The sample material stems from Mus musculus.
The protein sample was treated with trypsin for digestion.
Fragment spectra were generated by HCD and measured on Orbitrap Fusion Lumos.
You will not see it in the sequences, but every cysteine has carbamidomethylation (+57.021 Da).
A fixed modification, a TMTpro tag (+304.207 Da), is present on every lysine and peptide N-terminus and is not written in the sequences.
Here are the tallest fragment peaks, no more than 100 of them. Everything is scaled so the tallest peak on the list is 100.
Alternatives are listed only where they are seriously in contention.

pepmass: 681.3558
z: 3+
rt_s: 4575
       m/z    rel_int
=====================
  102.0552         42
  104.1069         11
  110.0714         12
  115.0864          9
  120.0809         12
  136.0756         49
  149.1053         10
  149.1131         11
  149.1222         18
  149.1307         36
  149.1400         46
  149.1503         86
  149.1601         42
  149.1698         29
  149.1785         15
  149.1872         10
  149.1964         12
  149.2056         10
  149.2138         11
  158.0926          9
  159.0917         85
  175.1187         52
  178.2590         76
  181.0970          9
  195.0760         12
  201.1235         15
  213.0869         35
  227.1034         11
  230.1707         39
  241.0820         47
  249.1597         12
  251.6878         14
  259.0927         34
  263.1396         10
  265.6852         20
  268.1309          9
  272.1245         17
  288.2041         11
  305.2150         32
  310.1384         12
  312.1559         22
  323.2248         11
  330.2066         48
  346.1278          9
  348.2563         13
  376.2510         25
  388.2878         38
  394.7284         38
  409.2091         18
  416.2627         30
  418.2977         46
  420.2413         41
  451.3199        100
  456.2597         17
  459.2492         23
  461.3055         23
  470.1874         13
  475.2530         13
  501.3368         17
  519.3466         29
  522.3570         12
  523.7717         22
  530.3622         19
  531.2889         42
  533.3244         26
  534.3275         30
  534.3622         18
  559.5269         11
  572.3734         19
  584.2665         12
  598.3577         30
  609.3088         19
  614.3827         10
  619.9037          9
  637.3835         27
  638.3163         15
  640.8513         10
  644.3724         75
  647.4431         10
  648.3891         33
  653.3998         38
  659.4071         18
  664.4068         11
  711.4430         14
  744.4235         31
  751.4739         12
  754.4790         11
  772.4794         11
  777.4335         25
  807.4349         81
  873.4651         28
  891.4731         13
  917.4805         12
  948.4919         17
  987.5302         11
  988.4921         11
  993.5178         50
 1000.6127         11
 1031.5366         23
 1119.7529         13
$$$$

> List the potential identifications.
#1 LTEENGTWYLDQIR (high)

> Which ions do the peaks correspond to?
175.1187 [y(1)]; 288.2041 [y(2)]; 416.2627 [y(3)]; 531.2889 [y(4)]; 644.3724 [y(5)]; 807.4349 [y(6)]; 993.5178 [y(7)]; 418.2977 [b(1)]; 519.3466 [b(2)]; 648.3891 [b(3)]; 777.4335 [b(4)]; 891.4731 [b(5)]; 948.4919 [b(6)]; 158.0926 [y(1)-NH3]; 501.3368 [b(2)-H2O]; 873.4651 [b(5)-H2O]; 1031.5366 [b(7)-H2O]; 102.0552 [imm(E)]; 136.0756 [imm(Y)]; 159.0917 [imm(W)]; 305.2150 [cleaved tag]

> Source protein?
Arylamine N-acetyltransferase 2 (Nat2, P50295), residues 152 to 165; it is shared, with other genes numbering 1.

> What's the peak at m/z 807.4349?
m/z 807.4349 is due to y(6), that is, the last 6 residues (YLDQIR), charge 1+.

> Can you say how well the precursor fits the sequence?
Compared with the calculated m/z (681.3553), the error amounts to +0.7 ppm.

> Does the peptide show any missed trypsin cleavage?
No missed sites.